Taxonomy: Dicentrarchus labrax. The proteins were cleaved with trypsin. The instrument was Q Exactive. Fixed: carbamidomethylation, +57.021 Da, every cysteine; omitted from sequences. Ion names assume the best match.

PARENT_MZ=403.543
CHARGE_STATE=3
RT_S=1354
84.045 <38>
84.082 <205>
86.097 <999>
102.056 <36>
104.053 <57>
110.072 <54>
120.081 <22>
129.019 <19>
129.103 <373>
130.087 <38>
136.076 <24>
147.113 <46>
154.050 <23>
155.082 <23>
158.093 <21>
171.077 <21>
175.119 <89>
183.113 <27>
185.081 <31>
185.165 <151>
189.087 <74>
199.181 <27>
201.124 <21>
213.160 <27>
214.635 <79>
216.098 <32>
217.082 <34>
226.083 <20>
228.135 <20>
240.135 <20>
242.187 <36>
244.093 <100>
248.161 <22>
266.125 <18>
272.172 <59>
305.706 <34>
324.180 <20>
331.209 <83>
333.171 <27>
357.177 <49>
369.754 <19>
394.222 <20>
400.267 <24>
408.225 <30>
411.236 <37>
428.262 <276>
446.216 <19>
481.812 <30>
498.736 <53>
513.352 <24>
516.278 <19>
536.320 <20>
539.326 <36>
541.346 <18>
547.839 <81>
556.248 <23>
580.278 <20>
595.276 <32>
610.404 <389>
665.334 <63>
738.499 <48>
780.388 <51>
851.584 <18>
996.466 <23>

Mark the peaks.
y1 +K = 147.113 | y3 +NF = 408.225 | y4 +K = 536.320 | y6 +DE = 780.388 | y8 +SE = 996.466 | y8++ = 498.736 | b2 +VI = 213.160 | y1-H2O = 129.103 | y1-NH3 = 130.087 | y5-H2O++ = 324.180 | y7-H2O++ = 446.216 | a2 = 185.165 | immonium E-H2O = 84.045 | immonium K-NH3 = 84.082 | immonium L/I = 86.097 | immonium E = 102.056 | immonium F = 120.081

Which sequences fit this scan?
VISEDEKNFK (confidence 99%)
Likely also present: KGHAVGDIPGVR, 3+, precursor 402.56. Ions: y1 = 175.119 | y3 = 331.209 | b4 = 394.222 | y4 = 428.262 | y5 = 541.346 | b7 = 665.334